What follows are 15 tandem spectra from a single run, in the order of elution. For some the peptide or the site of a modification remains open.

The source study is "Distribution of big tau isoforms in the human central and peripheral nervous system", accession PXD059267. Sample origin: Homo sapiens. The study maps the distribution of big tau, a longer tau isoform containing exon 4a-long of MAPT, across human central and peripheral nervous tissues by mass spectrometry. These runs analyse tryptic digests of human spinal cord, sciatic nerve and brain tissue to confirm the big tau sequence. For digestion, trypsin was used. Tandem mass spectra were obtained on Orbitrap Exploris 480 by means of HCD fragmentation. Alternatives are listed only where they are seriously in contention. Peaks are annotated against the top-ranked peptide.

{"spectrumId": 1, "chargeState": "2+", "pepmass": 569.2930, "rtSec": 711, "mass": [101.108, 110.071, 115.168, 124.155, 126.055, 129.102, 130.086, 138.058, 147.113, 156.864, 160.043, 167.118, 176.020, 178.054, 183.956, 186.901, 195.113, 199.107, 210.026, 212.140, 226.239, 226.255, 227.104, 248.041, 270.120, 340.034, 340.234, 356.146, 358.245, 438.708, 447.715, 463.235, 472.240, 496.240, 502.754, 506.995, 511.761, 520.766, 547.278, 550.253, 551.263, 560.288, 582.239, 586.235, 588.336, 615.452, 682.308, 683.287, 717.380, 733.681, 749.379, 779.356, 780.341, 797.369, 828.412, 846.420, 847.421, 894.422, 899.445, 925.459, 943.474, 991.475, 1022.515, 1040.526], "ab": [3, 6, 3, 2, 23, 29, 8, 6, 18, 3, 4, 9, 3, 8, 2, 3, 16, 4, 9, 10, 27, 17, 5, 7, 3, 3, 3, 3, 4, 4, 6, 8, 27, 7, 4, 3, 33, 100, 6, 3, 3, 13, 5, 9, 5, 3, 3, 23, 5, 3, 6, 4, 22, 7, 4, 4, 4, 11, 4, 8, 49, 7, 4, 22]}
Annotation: 147.11 is y1, 588.34 is y5, 717.38 is y6, 846.42 is y7, 943.47 is y8, 472.24 is y8^2, 1040.53 is y9, 520.77 is y9^2, 195.11 is b2, 550.25 is b5, 991.48 is b9, 496.24 is b9^2, 129.10 is y1-18, 130.09 is y1-17, 828.41 is y7-18, 925.46 is y8-18, 463.24 is y8-18^2, 1022.52 is y9-18, 511.76 is y9-18^2, 167.12 is a2, 560.29 is prec-18^2, 199.11 is internal PE-28, 227.10 is internal PE, 356.15 is internal PEE, 101.11 is immonium K
Interpretation: PPPEEPSKEK
Posterior probability: 99%
Elemental formula: C50H80N12O18
Bond coverage: 6 of 9
Protein: Myosin-binding protein C, slow-type (MYBPC1, Q00872)
Location: 17-26
Measured neutral mass: 1136.571 Da

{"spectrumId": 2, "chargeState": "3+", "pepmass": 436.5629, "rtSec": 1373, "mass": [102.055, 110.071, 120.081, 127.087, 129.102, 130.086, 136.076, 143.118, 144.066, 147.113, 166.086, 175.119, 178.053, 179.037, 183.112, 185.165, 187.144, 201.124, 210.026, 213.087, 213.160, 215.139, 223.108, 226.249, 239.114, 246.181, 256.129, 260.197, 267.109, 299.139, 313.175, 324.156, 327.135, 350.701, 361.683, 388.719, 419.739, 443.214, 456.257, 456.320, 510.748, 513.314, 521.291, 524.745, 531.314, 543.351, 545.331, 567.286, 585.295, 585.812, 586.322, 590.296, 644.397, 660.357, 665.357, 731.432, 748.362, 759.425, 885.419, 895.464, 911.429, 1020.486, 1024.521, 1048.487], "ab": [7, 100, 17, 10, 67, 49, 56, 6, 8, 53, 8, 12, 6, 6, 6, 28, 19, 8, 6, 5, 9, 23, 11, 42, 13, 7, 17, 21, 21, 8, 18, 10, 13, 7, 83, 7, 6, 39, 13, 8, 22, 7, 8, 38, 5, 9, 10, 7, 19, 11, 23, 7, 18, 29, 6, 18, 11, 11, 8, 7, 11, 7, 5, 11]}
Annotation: no assignments
Interpretation: unidentified
Measured neutral mass: 1306.667 Da

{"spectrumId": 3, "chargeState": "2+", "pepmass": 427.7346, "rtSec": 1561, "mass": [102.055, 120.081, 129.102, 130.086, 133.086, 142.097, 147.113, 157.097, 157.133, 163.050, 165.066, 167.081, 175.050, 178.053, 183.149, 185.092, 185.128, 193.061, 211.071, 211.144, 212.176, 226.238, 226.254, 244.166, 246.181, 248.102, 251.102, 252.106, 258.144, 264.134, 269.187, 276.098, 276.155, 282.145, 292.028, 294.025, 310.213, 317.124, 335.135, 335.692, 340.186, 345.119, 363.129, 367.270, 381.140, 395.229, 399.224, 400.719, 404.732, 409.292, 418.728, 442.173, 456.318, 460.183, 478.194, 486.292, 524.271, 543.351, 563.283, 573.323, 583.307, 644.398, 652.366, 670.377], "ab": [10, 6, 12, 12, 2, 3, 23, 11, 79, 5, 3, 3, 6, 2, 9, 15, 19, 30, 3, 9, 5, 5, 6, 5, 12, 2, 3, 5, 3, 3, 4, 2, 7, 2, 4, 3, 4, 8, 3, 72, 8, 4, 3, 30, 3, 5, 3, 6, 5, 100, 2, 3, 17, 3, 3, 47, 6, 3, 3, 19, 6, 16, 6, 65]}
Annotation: 147.11 is y1, 276.16 is y2, 486.29 is y4, 573.32 is y5, 670.38 is y6, 335.69 is y6^2, 185.09 is b2, 282.15 is b3, 129.10 is y1-18, 130.09 is y1-17, 258.14 is y2-18, 652.37 is y6-18, 167.08 is b2-18, 264.13 is b3-18, 157.10 is a2, 418.73 is prec-18^2, 340.19 is internal PLE, 395.23 is internal PSPL, 524.27 is internal PSPLE, 102.06 is immonium E
Interpretation: SPPSPLEK
Posterior probability: 99%
Elemental formula: C38H63N9O13
Bond coverage: 5 of 7
Protein: Microtubule-associated protein 1B (MAP1B, P46821)
Location: 1262-1269
Measured neutral mass: 853.455 Da

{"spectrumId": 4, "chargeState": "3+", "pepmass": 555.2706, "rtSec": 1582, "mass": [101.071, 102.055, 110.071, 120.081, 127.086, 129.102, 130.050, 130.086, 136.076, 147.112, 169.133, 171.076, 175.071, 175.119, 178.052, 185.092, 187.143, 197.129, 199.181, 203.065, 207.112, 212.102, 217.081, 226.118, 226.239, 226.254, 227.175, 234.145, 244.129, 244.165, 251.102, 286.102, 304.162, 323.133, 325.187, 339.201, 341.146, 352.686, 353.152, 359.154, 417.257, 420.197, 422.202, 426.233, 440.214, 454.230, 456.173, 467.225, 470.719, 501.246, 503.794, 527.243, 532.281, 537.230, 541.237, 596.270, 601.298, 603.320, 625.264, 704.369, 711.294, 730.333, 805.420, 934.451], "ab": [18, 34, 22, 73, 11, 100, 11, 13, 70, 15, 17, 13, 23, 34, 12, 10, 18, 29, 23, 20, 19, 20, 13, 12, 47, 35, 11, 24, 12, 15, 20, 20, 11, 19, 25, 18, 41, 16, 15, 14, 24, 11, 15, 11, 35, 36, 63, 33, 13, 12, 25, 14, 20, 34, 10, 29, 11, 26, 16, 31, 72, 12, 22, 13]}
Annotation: 147.11 is y1, 417.26 is y3, 532.28 is y4, 603.32 is y5, 704.37 is y6, 352.69 is y6^2, 805.42 is y7, 934.45 is y8, 197.13 is b2, 325.19 is b3, 454.23 is b4, 601.30 is b5, 730.33 is b6, 129.10 is y1-18, 130.09 is y1-17, 169.13 is a2, 426.23 is a4, 101.07 is immonium Q, 102.06 is immonium E, 120.08 is immonium F
Interpretation: (+26)-LGQEFEETTADNRK
Posterior probability: 90%
Bond coverage: 11 of 13
Protein: Myelin P2 protein (PMP2, P02689)
Location: 67-80
Measured neutral mass: 1662.790 Da

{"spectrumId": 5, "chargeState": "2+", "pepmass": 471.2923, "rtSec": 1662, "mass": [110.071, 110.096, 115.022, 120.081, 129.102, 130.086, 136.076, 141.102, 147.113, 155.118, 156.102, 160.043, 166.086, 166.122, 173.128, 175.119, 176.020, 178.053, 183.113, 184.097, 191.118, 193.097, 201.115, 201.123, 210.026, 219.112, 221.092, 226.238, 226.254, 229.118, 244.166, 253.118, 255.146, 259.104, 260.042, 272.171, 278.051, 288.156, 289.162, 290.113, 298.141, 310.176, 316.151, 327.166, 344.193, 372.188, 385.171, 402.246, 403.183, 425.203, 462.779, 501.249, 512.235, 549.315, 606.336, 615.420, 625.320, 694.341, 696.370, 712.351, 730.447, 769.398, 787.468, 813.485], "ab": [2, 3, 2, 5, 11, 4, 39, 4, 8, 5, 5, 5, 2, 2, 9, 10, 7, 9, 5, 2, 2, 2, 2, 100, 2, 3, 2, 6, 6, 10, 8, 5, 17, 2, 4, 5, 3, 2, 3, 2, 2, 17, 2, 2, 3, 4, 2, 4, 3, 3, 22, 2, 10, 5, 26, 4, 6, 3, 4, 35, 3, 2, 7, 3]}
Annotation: no assignments
Interpretation: unidentified
Measured neutral mass: 940.570 Da

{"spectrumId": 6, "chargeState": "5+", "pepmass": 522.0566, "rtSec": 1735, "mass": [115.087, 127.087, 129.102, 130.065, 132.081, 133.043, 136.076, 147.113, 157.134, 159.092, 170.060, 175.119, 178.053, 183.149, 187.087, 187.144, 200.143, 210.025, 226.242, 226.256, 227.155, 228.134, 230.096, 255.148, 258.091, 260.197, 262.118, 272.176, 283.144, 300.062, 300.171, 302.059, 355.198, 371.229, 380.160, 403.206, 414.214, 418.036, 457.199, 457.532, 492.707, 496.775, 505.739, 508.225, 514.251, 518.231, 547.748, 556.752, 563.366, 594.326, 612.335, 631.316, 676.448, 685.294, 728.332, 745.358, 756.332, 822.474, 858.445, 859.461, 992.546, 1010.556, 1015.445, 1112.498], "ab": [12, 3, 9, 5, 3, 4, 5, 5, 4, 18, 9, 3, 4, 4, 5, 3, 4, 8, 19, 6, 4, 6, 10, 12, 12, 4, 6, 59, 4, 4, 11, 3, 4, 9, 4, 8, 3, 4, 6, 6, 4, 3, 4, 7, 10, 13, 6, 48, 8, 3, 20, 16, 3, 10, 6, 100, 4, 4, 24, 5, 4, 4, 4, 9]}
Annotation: 147.11 is y1, 1015.45 is y7, 508.23 is y7^2, 1112.50 is y8, 556.75 is y8^2, 685.29 is y10^2, 457.20 is y10^3, 371.23 is b3, 612.34 is b6, 355.20 is b7^2, 822.47 is b8, 1010.56 is b10, 129.10 is y1-18, 547.75 is y8-18^2, 594.33 is b6-18, 992.55 is b10-18, 496.78 is b10-18^2, 133.04 is immonium C(cam), 457.53 is y10^3 isotope
Interpretation: KLEPSGPISTINPC(cam)PPC(cam)K(cam)EC(cam)HK
Posterior probability: 15%
Close rivals: KLEPSGPISTINPC(cam)PPC(cam)KE(cam)C(cam)HK, 10%; KLEPSGPISTINPC(cam)PPC(cam)KEC(cam)H(cam)K, 10%
Measured neutral mass: 2605.247 Da

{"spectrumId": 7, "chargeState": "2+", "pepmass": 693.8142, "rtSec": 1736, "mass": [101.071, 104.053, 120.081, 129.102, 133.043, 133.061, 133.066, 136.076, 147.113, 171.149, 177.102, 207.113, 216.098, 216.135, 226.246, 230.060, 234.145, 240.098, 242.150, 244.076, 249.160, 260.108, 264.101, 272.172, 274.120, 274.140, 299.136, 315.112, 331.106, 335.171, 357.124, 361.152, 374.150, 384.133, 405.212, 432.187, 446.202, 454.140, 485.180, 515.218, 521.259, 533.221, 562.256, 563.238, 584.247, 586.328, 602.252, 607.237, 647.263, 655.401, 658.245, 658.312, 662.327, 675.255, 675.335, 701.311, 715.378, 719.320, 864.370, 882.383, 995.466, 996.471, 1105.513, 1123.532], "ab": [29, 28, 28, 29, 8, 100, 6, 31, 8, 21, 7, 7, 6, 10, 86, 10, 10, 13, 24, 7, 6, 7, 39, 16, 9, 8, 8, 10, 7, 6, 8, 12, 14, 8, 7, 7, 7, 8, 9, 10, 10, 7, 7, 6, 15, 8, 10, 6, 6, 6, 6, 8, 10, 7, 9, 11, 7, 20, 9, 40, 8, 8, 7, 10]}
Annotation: 133.06 is y1, 264.10 is y2, 533.22 is b5, 719.32 is b7, 882.38 is b8, 995.47 is b9, 1123.53 is b10, 374.15 is y3-18, 701.31 is b7-18, 864.37 is b8-18, 1105.51 is b10-18, 274.14 is internal SSV, 405.21 is internal YLQ, 101.07 is immonium Q, 104.05 is immonium M, 136.08 is immonium Y, 996.47 is b9 isotope
Interpretation: DDSKSSVYLQMN
Posterior probability: 99%
Elemental formula: C57H91N15O23S
Bond coverage: 6 of 11
Measured neutral mass: 1385.614 Da

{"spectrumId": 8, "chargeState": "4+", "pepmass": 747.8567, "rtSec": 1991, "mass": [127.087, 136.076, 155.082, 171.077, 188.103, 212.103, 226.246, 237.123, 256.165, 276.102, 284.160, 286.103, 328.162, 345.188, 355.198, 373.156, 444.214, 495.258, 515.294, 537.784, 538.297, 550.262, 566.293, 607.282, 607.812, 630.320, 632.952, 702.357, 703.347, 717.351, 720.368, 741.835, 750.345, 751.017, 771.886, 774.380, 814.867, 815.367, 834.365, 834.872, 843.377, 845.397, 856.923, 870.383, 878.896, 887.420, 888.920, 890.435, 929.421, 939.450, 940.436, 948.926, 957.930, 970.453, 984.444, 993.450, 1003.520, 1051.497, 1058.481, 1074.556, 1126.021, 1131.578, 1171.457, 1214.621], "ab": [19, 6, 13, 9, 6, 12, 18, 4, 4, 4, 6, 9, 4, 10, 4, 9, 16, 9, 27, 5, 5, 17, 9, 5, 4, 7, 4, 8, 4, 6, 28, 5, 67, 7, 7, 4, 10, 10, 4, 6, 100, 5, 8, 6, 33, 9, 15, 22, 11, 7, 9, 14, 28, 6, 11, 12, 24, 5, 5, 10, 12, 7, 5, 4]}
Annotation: 345.19 is y3, 515.29 is y5, 630.32 is y6, 717.35 is y7, 774.38 is y8, 887.42 is y9, 444.21 is y9^2, 1058.48 is y11, 750.35 is y15^2, 814.87 is y16^2, 843.38 is y17^2, 878.90 is y18^2, 929.42 is y19^2, 957.93 is y20^2, 993.45 is y21^2, 155.08 is b2, 550.26 is b6, 607.28 is b7, 720.37 is b8, 890.44 is b10, 1003.52 is b11, 1074.56 is b12, 1131.58 is b13, 1051.50 is b23^2, 328.16 is y3-17, 984.44 is y10-17, 741.84 is y15-17^2, 834.37 is y17-18^2, 834.87 is y17-17^2, 948.93 is y20-18^2, 1126.02 is y24-18^2, 702.36 is b8-18, 703.35 is b8-17, 1214.62 is b14-18, 127.09 is a2, 171.08 is internal P(ox)G, 284.16 is internal GLP(ox), 355.20 is internal P(ox)GLA, 566.29 is internal P(ox)GPQGL, 815.37 is y16^2 isotope
Interpretation: GPP(ox)GPQGLP(ox)GLAGTAGEP(ox)GRDGNP(ox)GSDGLP(ox)GR
Posterior probability: 65%
Measured neutral mass: 2987.398 Da

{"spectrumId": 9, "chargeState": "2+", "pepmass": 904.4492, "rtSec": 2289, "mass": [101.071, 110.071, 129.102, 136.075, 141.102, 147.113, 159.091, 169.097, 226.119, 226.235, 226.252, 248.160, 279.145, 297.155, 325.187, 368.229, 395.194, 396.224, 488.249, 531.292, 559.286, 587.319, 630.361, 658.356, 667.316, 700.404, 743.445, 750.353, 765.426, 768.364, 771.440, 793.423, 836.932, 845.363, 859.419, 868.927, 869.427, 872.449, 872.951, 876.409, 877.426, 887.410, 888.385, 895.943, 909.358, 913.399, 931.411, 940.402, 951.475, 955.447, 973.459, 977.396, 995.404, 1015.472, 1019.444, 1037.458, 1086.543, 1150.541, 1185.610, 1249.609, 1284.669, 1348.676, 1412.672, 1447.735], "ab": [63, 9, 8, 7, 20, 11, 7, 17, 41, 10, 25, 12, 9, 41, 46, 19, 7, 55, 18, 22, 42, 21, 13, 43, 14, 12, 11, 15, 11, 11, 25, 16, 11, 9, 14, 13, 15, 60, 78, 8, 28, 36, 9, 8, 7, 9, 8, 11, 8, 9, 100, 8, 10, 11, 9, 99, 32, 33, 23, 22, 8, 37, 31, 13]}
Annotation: 147.11 is y1, 248.16 is y2, 395.19 is y3, 940.40 is y8, 1037.46 is y9, 1150.54 is y10, 1249.61 is y11, 1412.67 is y12, 868.93 is y15^2, 169.10 is b2, 297.16 is b3, 396.22 is b4, 559.29 is b5, 658.36 is b6, 771.44 is b7, 1284.67 is b12, 129.10 is y1-18, 876.41 is y8-64, 973.46 is y9-64, 1019.44 is y9-18, 1086.54 is y10-64, 1185.61 is y11-64, 1348.68 is y12-64, 1447.74 is y13-64, 836.93 is y15-64^2, 279.15 is b3-18, 141.10 is a2, 368.23 is a4, 531.29 is a5, 630.36 is a6, 743.45 is a7, 872.45 is prec-64^2, 895.94 is prec-17^2, 325.19 is internal PQV, 488.25 is internal PQVY, 587.32 is internal PQVYV, 700.40 is internal PQVYVL, 101.07 is immonium Q, 136.08 is immonium Y, 869.43 is y15^2 isotope, 872.95 is prec-64^2 isotope
Interpretation: APQVYVLPPPAEEM(ox)TK, carrying a sodium ion in place of a proton (+21.982 Da) at an undetermined site
Posterior probability: 85%
Measured neutral mass: 1806.884 Da

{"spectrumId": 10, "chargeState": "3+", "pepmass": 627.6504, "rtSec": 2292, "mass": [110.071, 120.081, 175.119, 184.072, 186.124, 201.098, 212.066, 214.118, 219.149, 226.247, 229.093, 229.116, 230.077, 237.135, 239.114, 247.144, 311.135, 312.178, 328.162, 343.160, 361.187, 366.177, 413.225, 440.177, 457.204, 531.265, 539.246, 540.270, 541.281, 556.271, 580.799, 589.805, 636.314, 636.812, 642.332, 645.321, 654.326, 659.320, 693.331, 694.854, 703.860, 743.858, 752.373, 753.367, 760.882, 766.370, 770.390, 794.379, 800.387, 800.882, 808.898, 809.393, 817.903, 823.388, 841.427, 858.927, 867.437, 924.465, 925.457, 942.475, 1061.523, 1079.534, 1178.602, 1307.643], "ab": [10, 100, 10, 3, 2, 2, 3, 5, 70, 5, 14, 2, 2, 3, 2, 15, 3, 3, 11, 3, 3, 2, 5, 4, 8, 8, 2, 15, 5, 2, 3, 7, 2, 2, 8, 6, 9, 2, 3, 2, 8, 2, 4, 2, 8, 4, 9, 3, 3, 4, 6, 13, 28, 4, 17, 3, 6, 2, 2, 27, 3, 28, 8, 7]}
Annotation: 175.12 is y1, 312.18 is y2, 413.23 is y3, 541.28 is y4, 642.33 is y5, 770.39 is y6, 841.43 is y7, 942.48 is y8, 1079.53 is y9, 540.27 is y9^2, 1178.60 is y10, 589.81 is y10^2, 1307.64 is y11, 654.33 is y11^2, 703.86 is y12^2, 760.88 is y13^2, 817.90 is y14^2, 867.44 is y15^2, 247.14 is b2, 361.19 is b3, 752.37 is y6-18, 753.37 is y6-17, 924.47 is y8-18, 925.46 is y8-17, 1061.52 is y9-18, 531.27 is y9-18^2, 580.80 is y10-18^2, 645.32 is y11-18^2, 694.85 is y12-18^2, 808.90 is y14-18^2, 809.39 is y14-17^2, 858.93 is y15-17^2, 219.15 is a2, 186.12 is internal VN-28, 201.10 is internal NN-28, 214.12 is internal VN, 229.09 is internal NN, 237.14 is internal VH, 239.11 is internal HT, 328.16 is internal VNN, 343.16 is internal NVE, 366.18 is internal EVH, 457.20 is internal NNVE, 110.07 is immonium H, 120.08 is immonium F
Interpretation: FVNNVEVHTAQTQTHR
Posterior probability: 99%
Elemental formula: C80H125N27O26
Bond coverage: 15 of 15
Measured neutral mass: 1879.929 Da

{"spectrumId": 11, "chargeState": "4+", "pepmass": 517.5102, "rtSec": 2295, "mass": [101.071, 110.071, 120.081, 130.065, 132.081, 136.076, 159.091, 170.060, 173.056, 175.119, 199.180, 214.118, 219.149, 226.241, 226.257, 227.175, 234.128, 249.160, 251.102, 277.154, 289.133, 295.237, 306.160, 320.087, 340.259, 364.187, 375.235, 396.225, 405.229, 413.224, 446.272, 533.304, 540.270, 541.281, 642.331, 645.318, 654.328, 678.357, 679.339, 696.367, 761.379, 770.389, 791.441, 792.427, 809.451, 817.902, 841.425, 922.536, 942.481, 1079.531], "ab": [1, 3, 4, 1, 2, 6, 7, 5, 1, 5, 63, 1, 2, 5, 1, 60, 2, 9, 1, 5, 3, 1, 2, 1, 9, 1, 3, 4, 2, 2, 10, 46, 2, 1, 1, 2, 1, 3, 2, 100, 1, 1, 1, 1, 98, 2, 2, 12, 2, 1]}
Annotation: 175.12 is y1, 413.22 is y3, 541.28 is y4, 642.33 is y5, 770.39 is y6, 841.43 is y7, 942.48 is y8, 1079.53 is y9, 540.27 is y9^2, 654.33 is y11^2, 817.90 is y14^2, 645.32 is y11-18^2, 306.16 is a2, 405.23 is a3, 101.07 is immonium Q, 110.07 is immonium H, 120.08 is immonium F, 159.09 is immonium W
Interpretation: WFVNNVEVHTAQTQTHR
Posterior probability: 90%
Elemental formula: C91H135N29O27
Bond coverage: 10 of 16
Measured neutral mass: 2066.012 Da

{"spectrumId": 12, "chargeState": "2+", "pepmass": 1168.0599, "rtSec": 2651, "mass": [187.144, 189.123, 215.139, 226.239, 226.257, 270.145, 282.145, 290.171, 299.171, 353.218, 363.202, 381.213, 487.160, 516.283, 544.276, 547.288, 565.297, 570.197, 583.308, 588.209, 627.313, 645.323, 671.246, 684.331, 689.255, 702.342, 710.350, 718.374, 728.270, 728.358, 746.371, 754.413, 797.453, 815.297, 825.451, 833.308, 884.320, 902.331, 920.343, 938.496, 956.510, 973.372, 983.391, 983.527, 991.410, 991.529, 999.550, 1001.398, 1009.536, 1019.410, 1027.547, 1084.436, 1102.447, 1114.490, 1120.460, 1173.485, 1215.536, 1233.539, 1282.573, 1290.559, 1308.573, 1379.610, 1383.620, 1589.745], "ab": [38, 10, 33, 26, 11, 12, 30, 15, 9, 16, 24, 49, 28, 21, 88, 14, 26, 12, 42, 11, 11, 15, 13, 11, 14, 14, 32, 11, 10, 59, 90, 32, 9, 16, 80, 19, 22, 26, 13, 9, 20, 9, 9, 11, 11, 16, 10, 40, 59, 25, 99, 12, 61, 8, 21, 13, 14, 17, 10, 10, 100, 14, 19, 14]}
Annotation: 189.12 is y2, 290.17 is y3, 1308.57 is y14, 1379.61 is y15, 1589.75 is y17, 583.31 is b6, 746.37 is b7, 956.51 is b9, 1027.55 is b10, 1290.56 is y14-18, 282.15 is b3-18, 565.30 is b6-18, 728.36 is b7-18, 938.50 is b9-18, 1009.54 is b10-18, 718.37 is a7, 999.55 is a10, 381.21 is internal PPSV, 487.16 is internal PGC(cam)GD, 544.28 is internal PPSVY, 588.21 is internal PGC(cam)GDT
Interpretation: TTPPSVYPLAPGC(cam)GDTTGSSVTLG
Posterior probability: 90%
Elemental formula: C100H159N25O37S
Bond coverage: 6 of 23
Measured neutral mass: 2334.105 Da

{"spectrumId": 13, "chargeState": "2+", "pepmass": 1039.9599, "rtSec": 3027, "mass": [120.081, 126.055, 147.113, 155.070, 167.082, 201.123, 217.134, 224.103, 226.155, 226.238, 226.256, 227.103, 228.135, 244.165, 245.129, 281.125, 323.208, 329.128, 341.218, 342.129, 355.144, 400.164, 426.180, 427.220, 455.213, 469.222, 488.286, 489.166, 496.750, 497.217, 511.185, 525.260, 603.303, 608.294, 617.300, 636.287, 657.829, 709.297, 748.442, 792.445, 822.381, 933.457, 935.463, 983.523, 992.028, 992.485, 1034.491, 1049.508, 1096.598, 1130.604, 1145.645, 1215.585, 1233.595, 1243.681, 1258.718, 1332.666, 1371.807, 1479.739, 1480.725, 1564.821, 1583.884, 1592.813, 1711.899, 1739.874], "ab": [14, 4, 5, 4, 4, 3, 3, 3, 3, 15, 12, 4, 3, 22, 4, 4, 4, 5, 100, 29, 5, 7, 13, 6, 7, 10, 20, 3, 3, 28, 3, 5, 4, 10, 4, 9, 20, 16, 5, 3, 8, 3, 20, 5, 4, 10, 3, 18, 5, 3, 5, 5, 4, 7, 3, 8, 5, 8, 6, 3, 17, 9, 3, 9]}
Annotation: 636.29 is y5, 228.14 is b2, 933.46 is b8, 1034.49 is b9, 120.08 is immonium F
Interpretation: QVTLTC(cam)MVTDFM(ox)PEDIY
Posterior probability: 45%
Measured neutral mass: 2077.905 Da

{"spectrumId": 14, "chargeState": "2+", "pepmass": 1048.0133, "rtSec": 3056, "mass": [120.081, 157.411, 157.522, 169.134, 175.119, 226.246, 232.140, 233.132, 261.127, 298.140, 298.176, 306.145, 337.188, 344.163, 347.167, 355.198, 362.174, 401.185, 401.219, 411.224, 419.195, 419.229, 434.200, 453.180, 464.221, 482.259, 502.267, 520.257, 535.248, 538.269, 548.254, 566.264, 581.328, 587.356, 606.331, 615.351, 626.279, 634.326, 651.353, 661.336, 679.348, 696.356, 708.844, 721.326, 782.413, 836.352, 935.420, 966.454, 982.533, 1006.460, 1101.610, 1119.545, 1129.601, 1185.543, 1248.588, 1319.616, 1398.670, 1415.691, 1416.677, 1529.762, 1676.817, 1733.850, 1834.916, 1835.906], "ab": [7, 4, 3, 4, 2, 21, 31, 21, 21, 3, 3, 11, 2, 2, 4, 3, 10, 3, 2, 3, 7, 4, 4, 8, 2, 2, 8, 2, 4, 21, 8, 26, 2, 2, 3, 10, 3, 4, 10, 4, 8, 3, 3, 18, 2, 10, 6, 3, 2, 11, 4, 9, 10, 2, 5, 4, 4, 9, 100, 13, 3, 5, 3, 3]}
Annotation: 679.35 is y7, 566.26 is b5, 1415.69 is b13, 434.20 is y4-18, 661.34 is y7-18, 548.25 is b5-18, 1398.67 is b13-17, 538.27 is a5, 120.08 is immonium F
Interpretation: QKDGHGEAIM(ox)FKGLGGMSSK via the M+1 peak
Posterior probability: 35%
Measured neutral mass: 2094.012 Da (M+1 peak)

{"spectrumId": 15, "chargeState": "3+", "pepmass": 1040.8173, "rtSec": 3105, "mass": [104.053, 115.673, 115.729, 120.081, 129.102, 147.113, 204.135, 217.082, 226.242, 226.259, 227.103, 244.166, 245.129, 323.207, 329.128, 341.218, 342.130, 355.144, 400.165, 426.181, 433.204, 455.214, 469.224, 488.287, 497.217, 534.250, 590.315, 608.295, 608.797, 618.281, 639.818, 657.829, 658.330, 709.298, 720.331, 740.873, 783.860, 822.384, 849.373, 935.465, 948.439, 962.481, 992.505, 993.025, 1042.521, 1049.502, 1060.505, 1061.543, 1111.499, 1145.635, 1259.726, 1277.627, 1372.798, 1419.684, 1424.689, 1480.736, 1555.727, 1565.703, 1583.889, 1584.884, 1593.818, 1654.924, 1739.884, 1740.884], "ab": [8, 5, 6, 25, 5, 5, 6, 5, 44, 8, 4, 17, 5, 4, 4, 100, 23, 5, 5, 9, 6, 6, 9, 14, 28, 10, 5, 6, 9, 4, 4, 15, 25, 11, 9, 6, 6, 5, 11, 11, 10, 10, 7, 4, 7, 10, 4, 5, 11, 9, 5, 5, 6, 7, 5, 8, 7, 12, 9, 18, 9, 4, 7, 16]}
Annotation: 147.11 is y1, 204.14 is y2, 433.20 is y4, 534.25 is y5, 720.33 is y6, 849.37 is y7, 948.44 is y8, 1111.50 is y9, 1565.70 is y13, 962.48 is b8, 1061.54 is b9, 1277.63 is b11, 1424.69 is b12, 1555.73 is b13, 129.10 is y1-18, 120.08 is b2-18^2, 342.13 is internal PED, 455.21 is internal PEDI, 104.05 is immonium M
Interpretation: KQVTLTC(cam)MVTDFMPEDIYVEWTNN(deam)GK
Posterior probability: 90%
Close rivals: KQVTLTC(cam)MVTDFMPEDIYVEWTN(deam)NGK, 10%
Elemental formula: C137H210N32O45S3
Bond coverage: 13 of 25
Measured neutral mass: 3119.430 Da